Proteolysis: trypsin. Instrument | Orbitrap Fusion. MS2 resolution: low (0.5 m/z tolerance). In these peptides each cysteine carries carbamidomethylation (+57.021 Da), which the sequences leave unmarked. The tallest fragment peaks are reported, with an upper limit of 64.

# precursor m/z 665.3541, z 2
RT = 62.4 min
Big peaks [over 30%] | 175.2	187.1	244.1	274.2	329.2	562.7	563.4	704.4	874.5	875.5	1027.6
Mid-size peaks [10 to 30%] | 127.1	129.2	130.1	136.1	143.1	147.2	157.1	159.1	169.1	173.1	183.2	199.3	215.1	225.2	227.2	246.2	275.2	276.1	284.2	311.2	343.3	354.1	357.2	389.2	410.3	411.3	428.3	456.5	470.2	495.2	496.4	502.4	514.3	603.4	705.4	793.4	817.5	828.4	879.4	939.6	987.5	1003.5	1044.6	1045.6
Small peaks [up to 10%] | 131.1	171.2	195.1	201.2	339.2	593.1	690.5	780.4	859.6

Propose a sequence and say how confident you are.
{"VGEGLGITVDDVR": "99%"}

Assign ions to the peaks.
274.2 [y2]; 874.5 [y8]; 704.4 [y6]; 875.5 [y8+i]; 1027.6 [y10-NH3]; 175.2 [y1]; 1044.6 [y10]; 428.3 [a5]; 157.1 [b2]; 389.2 [y3]; 603.4 [y5]; 129.2 [a2]; 817.5 [y7]; 343.3 [b4]; 705.4 [y6+i]; 987.5 [y9]; 495.2 [b6-H2O]; 1045.6 [y10+i]

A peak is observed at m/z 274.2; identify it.
m/z 274.2 is assigned as y2, that is, the last 2 residues (VR), charge 1+.

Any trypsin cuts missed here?
Missed cleavages: none.

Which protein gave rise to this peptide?
catalase (MSMEI_6071, I7GAC8), residues 493 to 505.